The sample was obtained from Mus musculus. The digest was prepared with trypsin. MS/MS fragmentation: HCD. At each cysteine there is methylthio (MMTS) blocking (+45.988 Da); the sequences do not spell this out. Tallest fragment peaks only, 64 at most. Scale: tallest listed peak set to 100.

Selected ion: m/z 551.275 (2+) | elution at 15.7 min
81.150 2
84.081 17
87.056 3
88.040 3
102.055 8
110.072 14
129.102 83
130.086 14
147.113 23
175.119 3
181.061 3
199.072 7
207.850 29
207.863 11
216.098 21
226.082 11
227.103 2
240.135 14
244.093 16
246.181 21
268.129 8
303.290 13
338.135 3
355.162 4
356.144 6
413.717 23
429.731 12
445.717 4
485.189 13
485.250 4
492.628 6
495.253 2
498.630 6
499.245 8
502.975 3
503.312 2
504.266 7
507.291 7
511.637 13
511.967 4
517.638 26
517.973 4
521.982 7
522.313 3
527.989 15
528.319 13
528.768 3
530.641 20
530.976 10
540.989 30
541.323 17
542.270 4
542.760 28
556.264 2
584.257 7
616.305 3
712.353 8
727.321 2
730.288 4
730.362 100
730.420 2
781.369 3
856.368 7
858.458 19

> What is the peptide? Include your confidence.
NEKPEEEVK
Assignment confidence: 0.99

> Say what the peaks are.
147.11 -> y1 | 246.18 -> y2 | 504.27 -> y4 | 730.36 -> y6 | 858.46 -> y7 | 429.73 -> y7^2 | 244.09 -> b2 | 727.32 -> b6 | 856.37 -> b7 | 129.10 -> y1-H2O | 130.09 -> y1-NH3 | 712.35 -> y6-H2O | 485.25 -> y8-H2O^2 | 226.08 -> b2-H2O | 355.16 -> b3-NH3 | 87.06 -> a1 | 216.10 -> a2 | 542.27 -> prec-H2O^2 | 542.76 -> prec-NH3^2 | 338.14 -> internal PEE-H2O | 356.14 -> internal PEE | 485.19 -> internal PEEE | 584.26 -> internal PEEEV | 84.08 -> Imm-K-NH3 | 102.06 -> Imm-E

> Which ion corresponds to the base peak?
Ion y6 is the peak at m/z 730.362: the last 6 residues (PEEEVK), charge 1+.